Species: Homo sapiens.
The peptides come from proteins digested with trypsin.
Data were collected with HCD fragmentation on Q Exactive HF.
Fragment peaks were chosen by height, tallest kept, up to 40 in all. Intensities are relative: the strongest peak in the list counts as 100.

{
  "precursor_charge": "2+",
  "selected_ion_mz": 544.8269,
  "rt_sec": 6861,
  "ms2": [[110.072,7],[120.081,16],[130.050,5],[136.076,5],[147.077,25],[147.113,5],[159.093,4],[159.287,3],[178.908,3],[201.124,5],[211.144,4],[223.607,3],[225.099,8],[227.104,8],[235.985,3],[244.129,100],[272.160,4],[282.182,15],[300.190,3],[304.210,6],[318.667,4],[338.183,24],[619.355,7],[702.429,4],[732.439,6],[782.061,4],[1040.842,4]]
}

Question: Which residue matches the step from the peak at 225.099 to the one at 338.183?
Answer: The separation is 113.084, consistent with leucine or isoleucine (L/I) at residue mass 113.084.

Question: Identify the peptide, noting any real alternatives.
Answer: SHLPLALLPQ (0.99)

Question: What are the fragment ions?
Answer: [(110.072, "Imm-H"), (130.050, "y1-NH3"), (147.077, "y1"), (211.144, "internal-LP"), (225.099, "b2"), (227.104, "y2-NH3"), (244.129, "y2"), (282.182, "internal-PLA"), (338.183, "b3"), (619.355, "b6"), (732.439, "b7")]

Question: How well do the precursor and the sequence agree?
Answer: +0.2 ppm, based on a calculated m/z of 544.8268.

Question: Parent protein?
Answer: Sulfotransferase 1A3 (SULT1A3, P0DMM9), residues 107 to 116.

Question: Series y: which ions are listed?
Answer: y1 and y2.

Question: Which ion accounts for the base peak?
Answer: The m/z 244.129 peak is y2, meaning the last 2 residues (PQ), charge 1+.